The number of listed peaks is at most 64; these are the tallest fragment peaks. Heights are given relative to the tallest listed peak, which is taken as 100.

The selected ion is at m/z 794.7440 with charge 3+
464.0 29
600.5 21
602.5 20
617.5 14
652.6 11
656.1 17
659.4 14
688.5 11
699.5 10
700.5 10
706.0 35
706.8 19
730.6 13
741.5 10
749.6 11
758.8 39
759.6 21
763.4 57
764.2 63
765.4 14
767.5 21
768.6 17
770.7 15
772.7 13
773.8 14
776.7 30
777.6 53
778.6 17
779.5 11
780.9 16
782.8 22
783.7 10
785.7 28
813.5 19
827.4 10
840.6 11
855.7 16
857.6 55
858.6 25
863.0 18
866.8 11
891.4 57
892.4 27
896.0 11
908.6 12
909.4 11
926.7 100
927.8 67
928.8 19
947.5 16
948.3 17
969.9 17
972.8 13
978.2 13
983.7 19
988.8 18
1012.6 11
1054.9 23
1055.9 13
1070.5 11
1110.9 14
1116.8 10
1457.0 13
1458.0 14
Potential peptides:
1) DASSGAIGVVDPSTAQPVIEALER	high
Modified residues: none
Elemental formula: C101H168N28O38
Share of listed intensity explained: 48%
Cleavages seen: 10 of 23
Observed mass: 2381.210 Da
Order taken from the database: D1-I7, P12-A15, E20-R24
Ions assigned:
926.7,y8+
927.8,y8+ 13C
763.4,y14++
891.4,y17++
857.6,b10+
777.6,b17++
758.8,b9+
706.0,y13++
858.6,b10+ 13C
1054.9,y9+
759.6,b9+ 13C
600.5,y5-NH3+
602.5,b7+
617.5,y5+
1458.0,b16+ 13C
659.4,b8+
1457.0,b16+
1055.9,y9+ 13C
972.8,b11+
730.6,y6+
827.4,b18++

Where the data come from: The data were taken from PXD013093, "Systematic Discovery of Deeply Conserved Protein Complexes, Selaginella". Origin (species): Selaginella moellendorffii. Conditions of this sample: run type: fraction series; material: green tissue; extract: native protein extract, size exclusion chromatography; fraction: SEC fraction 30. Digestion enzyme: trypsin. The data come from Orbitrap Fusion Lumos. Fragment tolerance: 0.5 m/z.